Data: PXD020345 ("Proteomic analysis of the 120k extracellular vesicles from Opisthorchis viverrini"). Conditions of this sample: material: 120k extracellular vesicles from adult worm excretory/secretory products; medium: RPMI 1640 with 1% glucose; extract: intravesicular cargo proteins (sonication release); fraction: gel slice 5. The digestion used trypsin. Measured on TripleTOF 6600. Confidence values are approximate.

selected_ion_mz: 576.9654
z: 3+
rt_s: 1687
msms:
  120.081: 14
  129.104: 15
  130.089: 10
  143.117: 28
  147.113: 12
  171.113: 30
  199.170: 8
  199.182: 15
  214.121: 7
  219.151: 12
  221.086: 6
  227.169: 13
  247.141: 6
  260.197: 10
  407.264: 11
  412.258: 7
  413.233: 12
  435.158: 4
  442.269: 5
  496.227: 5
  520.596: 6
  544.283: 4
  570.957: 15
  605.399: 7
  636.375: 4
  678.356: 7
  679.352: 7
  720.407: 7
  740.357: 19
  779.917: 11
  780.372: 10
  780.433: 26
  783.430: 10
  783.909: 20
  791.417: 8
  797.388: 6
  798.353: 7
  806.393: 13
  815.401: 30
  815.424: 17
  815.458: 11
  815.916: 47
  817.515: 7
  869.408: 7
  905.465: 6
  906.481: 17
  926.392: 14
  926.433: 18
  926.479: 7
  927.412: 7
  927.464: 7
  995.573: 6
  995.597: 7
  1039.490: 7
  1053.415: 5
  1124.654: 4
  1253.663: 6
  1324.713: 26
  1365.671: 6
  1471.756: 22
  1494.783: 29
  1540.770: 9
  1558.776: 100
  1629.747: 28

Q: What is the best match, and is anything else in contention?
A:
1. VASM[Oxidation]AEEFKDVVFLK, probability 99%

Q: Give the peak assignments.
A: 147.113 y1; 260.197 y2; 407.264 y3; 605.399 y5; 720.407 y6; 995.597 y8; 1124.654 y9; 1253.663 y10; 1324.713 y11; 1471.756 y12; 1558.776 y13; 779.917 y13(2+); 815.424 y14(2+); 171.113 b2; 129.104 y1-18; 130.089 y1-17; 1494.783 y13-64; 1540.770 y13-18; 806.393 y14-18(2+); 496.227 b9-18(2+); 143.117 a2; 570.957 p-18(3+); 219.151 int(VF-28); 247.141 int(VF); 435.158 int(SM[Oxidation]AE); 442.269 int(KDVV); 120.081 imm. F

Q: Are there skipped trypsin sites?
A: Total missed: 1 (after K9).

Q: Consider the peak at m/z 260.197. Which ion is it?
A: The identity of the m/z 260.197 peak is y2: the last 2 residues (LK), charge 1+.

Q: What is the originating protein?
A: Thioredoxin (T265_07758, A0A074ZG27), residues 42 to 56 (shared; other genes: 1).

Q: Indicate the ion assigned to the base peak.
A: At m/z 1558.776: y13, corresponding to the last 13 residues (SMAEEFKDVVFLK), charge 1+.